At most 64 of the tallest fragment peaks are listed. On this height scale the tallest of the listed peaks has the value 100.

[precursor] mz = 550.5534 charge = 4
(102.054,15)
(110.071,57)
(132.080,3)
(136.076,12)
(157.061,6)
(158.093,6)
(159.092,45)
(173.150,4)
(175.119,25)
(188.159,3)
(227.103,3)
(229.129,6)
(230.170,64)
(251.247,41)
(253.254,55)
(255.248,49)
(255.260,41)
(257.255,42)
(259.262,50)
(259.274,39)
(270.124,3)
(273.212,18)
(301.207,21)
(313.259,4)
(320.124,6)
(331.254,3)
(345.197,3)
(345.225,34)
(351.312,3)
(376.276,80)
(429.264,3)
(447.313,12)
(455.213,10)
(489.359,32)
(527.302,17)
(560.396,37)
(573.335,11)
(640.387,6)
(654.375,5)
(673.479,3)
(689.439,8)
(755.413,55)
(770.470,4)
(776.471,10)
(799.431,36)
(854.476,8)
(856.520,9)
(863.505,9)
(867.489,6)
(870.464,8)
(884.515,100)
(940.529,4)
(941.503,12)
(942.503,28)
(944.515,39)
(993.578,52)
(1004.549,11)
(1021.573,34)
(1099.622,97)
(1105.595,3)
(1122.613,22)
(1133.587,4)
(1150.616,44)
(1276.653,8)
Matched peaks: [(376.276, "y1+ +K(tmt)"), (489.359, "y2+ +I"), (560.396, "y3+ +A"), (689.439, "y4+ +E"), (345.225, "y4++"), (776.471, "y5+ +S"), (863.505, "y6+ +S"), (770.470, "b5+"), (884.515, "b6+ +N"), (1021.573, "b7+ +H"), (1150.616, "b8+ +E"), (654.375, "b4-NH3+"), (867.489, "b6-NH3+"), (1004.549, "b7-NH3+"), (1133.587, "b8-NH3+"), (856.520, "a6+"), (993.578, "a7+"), (102.054, "immonium E"), (110.071, "immonium H"), (159.092, "immonium W"), (230.170, "tag ion")]
Putative peptide: (tmt)-VRGEVNHEWSSEAIK(tmt)
Probability correct: 99%
Close rivals: n/a
Calculated monoisotopic mass: 2198.1850 Da
Bonds covered: 10 of 14
Protein: VWFD domain-containing protein (MGAL_10B092382A, A0A8B6HNF8)
Taxon: Mytilus galloprovincialis
Observed mass: 2198.184 Da
Order not shown by the fragments: V1-V5
Probable second peptide in the scan: (tmt)-APELDVAR (2+), giving y1+ 175.119, b3+ 527.302, y5+ 573.335, b4+ 640.387, b5+ 755.413, y7+ 799.431, b6+ 854.476

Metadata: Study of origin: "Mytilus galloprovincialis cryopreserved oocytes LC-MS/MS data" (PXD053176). The sample originates from Mytilus galloprovincialis. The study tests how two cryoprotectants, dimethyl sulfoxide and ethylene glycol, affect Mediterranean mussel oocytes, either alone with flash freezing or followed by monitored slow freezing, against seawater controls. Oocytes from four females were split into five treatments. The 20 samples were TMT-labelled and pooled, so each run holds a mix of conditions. Proteins were digested with trypsin. Spectra from LTQ Orbitrap Elite.